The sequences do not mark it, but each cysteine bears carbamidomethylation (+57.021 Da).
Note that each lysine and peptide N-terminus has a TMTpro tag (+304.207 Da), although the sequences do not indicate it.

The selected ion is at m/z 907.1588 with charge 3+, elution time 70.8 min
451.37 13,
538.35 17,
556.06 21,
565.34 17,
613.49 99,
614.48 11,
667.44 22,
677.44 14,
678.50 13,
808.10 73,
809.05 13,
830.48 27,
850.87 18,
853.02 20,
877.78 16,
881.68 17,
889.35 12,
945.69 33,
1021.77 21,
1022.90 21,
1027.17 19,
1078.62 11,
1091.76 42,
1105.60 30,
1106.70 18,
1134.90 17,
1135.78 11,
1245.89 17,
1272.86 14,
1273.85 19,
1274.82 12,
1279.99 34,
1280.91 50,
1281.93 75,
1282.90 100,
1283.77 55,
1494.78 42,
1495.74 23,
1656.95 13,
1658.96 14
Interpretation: FLIKN[Deamidated]CNDFQYESK
Posterior probability: 0.95
Mods: deamidation on N5 | Chemical formula: C105[13C]21H194N22[15N]6O35S | Calculated mass: 2718.4509 Da | Matched intensity: 50% | Backbone bonds with an ion: 11 of 13 | From protein: 14-3-3 protein eta (YWHAH, Q04917) | Residues: 107-120 | Protein's organism: Homo sapiens | Residues the ladder does not order: C6-D8
Assigned peaks:
451.37,y1
538.35,y2
667.44,y3
830.48,y4
1105.60,y6
1494.78,y9
1021.77,y11(2+)
1134.90,y13(2+)
565.34,b2
556.06,b4(2+)
613.49,b5(2+)
808.10,b8(2+)
881.68,b9(2+)
945.69,b10(2+)
1027.17,b11(2+)
1091.76,b12(2+)
1106.70,y6 isotope
1495.74,y9 isotope

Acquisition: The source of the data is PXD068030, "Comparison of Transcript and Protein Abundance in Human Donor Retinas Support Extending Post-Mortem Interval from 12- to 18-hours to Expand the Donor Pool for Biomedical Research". Sample: Homo sapiens. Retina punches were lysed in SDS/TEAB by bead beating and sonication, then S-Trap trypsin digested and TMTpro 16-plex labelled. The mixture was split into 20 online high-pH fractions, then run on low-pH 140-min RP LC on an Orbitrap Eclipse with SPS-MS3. Recorded for this sample: material: retina (macular punch inferior to fovea); mixed in multiplex: post-mortem interval 12 h and 18 h, 7 donors; fraction: high pH fraction 34% acetonitrile. Peptides were produced with trypsin as the protease. Fragmentation was carried out by CID, with Orbitrap Eclipse as the instrument. Fragment m/z values are accurate only to about 0.5.